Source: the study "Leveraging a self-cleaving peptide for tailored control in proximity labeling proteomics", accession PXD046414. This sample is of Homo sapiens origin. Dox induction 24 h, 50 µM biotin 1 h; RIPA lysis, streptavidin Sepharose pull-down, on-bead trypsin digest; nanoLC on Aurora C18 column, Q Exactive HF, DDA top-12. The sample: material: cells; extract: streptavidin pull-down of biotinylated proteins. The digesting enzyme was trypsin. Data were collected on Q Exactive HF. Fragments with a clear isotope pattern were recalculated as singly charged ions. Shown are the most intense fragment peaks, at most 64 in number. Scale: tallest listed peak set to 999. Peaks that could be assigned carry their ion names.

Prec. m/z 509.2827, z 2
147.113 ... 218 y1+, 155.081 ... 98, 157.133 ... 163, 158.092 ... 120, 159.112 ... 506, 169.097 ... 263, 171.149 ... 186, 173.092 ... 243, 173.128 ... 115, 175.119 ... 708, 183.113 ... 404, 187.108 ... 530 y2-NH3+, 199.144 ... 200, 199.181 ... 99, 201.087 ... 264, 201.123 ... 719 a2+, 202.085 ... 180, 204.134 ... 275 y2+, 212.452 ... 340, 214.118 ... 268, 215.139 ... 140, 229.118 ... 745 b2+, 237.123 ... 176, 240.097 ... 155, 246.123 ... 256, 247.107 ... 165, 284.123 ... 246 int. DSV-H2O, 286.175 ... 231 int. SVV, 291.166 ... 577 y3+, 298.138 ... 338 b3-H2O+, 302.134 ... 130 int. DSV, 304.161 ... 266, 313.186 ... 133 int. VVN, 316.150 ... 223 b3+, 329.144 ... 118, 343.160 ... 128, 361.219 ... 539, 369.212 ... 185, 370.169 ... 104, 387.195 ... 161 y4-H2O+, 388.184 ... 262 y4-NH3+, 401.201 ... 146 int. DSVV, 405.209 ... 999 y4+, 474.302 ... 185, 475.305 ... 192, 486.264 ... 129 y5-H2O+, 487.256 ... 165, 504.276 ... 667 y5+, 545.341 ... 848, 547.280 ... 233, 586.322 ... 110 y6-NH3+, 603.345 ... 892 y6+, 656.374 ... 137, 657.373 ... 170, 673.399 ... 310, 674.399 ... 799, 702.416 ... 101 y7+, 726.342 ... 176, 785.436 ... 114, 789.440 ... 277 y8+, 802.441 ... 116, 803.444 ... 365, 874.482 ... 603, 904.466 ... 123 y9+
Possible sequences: {"LDSVVVNSGK": 0.99}
Molecular formula: C43H76N12O16; Monoisotopic mass: 1016.5502 Da; Mass error: +0.6 ppm; Intensity explained: 43%; Bond coverage: 9 of 9; Protein: Nuclear receptor coactivator 6 (NCOA6, Q14686); Protein positions: 1305-1314